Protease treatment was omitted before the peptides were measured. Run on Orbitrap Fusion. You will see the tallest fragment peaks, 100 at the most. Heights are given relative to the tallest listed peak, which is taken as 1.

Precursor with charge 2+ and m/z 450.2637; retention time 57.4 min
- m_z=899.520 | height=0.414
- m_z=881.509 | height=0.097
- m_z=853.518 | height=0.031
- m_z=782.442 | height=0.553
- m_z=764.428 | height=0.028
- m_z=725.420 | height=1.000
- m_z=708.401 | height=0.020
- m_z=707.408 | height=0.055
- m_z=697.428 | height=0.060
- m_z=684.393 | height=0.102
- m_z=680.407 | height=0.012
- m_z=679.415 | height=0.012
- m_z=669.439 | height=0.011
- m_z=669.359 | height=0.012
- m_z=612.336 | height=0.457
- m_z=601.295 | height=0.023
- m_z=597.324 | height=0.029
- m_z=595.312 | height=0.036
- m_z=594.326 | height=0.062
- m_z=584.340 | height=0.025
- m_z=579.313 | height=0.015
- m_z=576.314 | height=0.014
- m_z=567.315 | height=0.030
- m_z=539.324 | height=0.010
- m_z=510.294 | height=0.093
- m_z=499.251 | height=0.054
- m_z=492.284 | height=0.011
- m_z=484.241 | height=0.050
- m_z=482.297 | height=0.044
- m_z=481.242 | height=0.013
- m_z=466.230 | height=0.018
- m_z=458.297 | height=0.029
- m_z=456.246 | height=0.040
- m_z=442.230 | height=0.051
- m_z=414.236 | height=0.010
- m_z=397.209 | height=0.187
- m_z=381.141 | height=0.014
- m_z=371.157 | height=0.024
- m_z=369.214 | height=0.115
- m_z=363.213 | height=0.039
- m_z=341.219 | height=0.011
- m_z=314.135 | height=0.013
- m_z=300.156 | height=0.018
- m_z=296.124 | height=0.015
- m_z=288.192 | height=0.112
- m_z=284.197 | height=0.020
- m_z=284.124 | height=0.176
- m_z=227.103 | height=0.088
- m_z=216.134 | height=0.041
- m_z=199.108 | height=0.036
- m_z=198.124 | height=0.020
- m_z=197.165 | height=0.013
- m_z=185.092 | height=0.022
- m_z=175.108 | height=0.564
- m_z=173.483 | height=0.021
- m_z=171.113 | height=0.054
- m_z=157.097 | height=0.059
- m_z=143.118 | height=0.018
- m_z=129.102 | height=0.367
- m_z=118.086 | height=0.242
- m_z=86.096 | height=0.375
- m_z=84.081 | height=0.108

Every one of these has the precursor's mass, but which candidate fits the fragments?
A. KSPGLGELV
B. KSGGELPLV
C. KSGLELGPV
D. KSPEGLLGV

D. b and y ions matched to peaks: 5 for A, 5 for B, 4 for C and 12 for D.

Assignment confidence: 0.99
Identified fragments: 84.081 -> K-NH3 immonium; 86.096 -> L/I immonium; 118.086 -> y1; 143.118 -> int GL-CO; 157.097 -> y2-H2O; 171.113 -> int GL; 175.108 -> y2; 185.092 -> int SP; 198.124 -> b2-H2O; 199.108 -> b2-NH3; 216.134 -> b2; 227.103 -> int PE; 284.124 -> int PEG; 284.197 -> int GLL; 288.192 -> y3; 296.124 -> int SPE-H2O; 300.156 -> int EGL; 314.135 -> int SPE; 341.219 -> int GLLG; 363.213 -> b7^2; 371.157 -> int SPEG; 397.209 -> int PEGL; 414.236 -> a4; 442.230 -> b4; 458.297 -> y5; 481.242 -> b5-H2O; 499.251 -> b5; 510.294 -> int PEGLL; 567.315 -> int PEGLLG; 584.340 -> a6; 594.326 -> b6-H2O; 595.312 -> b6-NH3; 612.336 -> b6; 684.393 -> y7; 697.428 -> a7; 707.408 -> b7-H2O; 725.420 -> b7; 764.428 -> b8-H2O; 782.442 -> b8; 899.520 -> parent